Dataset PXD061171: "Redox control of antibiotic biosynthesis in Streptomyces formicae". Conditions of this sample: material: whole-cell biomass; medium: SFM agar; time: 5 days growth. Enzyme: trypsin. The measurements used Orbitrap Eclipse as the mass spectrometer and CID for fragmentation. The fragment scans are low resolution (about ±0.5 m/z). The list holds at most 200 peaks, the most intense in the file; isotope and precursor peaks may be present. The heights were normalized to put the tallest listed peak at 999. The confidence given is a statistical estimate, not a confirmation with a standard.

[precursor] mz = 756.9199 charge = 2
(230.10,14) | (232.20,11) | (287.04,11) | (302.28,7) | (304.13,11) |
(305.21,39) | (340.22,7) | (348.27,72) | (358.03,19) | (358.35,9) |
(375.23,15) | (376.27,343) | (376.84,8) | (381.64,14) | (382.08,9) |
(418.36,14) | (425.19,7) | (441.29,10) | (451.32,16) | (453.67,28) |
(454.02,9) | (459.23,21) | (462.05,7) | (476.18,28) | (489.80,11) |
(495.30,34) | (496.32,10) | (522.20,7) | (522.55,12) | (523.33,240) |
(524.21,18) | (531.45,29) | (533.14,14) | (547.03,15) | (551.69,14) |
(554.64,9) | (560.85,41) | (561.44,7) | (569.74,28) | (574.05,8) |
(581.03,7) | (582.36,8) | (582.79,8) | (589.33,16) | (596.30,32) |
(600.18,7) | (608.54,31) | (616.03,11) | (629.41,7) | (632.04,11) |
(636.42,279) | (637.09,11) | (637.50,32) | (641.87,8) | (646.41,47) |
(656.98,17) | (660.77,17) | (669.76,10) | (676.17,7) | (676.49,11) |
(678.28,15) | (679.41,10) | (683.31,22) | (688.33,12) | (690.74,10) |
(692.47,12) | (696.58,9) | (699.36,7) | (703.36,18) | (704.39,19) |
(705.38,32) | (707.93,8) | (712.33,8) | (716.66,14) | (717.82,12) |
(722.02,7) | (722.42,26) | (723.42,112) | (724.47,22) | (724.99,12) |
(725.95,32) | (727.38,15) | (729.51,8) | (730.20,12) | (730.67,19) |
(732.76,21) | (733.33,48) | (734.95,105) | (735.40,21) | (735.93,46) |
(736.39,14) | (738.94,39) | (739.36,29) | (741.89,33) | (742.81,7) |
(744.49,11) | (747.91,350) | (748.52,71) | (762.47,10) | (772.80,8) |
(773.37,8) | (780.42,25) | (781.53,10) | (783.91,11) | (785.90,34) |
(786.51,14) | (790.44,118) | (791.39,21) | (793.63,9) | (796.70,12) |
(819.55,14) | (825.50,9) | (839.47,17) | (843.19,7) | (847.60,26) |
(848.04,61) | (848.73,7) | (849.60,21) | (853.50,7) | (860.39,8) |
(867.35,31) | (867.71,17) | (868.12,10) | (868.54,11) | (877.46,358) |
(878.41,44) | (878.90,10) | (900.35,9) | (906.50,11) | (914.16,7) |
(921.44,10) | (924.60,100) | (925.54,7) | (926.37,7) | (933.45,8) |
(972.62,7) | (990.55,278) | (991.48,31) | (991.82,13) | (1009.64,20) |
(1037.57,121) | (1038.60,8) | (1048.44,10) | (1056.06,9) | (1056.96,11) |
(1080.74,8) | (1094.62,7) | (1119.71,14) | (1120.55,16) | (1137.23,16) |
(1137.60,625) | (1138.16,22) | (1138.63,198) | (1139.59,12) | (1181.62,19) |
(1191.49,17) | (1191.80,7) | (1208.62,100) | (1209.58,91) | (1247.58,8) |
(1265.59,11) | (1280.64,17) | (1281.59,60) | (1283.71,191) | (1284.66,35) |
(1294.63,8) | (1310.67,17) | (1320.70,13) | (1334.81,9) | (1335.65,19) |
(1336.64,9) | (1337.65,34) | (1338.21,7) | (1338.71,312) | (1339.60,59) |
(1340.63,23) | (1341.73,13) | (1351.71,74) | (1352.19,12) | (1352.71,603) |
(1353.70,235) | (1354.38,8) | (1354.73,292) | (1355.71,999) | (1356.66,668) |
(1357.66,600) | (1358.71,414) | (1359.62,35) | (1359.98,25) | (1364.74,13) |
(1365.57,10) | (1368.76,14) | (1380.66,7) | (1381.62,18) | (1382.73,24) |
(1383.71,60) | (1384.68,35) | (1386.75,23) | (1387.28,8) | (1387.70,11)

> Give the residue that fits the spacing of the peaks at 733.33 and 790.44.
A difference of 57.11 is observed; it matches glycine (G), residue mass 57.02.

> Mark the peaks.
y4 (476.18) | y6 +GL (646.41) | y7 +S (733.33) | y8 +G (790.44) | y9 +S (877.46) | y10 +L (990.55) | y11 +F (1137.60) | b1 +(tmtpro)-A (376.27) | b2 +F (523.33) | b3 +L (636.42) | b4 +S (723.42) | b5 +G (780.42) | b7 +SG (924.60) | b8 +L (1037.57) | b11 +TAE (1338.71) | y4-NH3 (459.23) | b4-H2O (705.38) | b6-H2O (849.60) | a1 (348.27) | a2 (495.30) | a3 (608.54) | parent-H2O^2 (747.91) | b2 13C (524.21) | b4 13C (724.47) | b5 13C (781.53) | y8 13C (791.39) | y9 13C (878.41) | b7 13C (925.54) | y10 13C (991.48) | b8 13C (1038.60) | b11 13C (1339.60)

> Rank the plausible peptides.
(tmtpro)-AFLSGSGLTAER
Confidence: 0.99
Lower-ranked matches: nothing close

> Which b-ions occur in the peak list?
b1, b2, b3, b4, b5, b7, b8 and b11.

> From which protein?
DeoR/GlpR transcriptional regulator (J4032_04950, A0ABY3WEF1), residues 169 to 180 (not unique: other genes encoding it, 1).

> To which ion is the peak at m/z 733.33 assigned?
At m/z 733.33: y7, corresponding to the last 7 residues (SGLTAER), charge 1+.